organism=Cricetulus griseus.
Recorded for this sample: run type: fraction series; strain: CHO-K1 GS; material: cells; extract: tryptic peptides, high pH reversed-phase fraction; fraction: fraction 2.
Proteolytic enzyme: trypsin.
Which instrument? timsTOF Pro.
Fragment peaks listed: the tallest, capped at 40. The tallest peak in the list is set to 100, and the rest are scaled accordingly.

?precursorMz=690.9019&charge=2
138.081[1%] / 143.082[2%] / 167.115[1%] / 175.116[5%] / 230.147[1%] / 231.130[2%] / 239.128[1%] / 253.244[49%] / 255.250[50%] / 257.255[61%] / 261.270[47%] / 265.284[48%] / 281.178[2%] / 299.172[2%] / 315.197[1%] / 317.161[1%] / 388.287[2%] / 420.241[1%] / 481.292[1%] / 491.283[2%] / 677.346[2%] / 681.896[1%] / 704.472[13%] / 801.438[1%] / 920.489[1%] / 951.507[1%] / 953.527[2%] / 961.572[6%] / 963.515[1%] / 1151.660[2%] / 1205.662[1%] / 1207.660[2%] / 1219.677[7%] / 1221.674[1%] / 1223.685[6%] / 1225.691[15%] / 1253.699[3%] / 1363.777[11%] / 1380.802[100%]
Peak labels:
175.116 y1
420.241 b1
481.292 y6²⁺
491.283 b2
677.346 b4
681.896 precursor-H2O²⁺
704.472 y3
961.572 y6
1380.802 precursor
Putative IDs: {"(tmtpro)-DAADK(tmtpro)PR": "90%"}
Elemental formula: C47[13C]14H103N13[15N]4O18 | Theoretical neutral mass: 1379.8018 Da | Cleavages seen: 4 of 6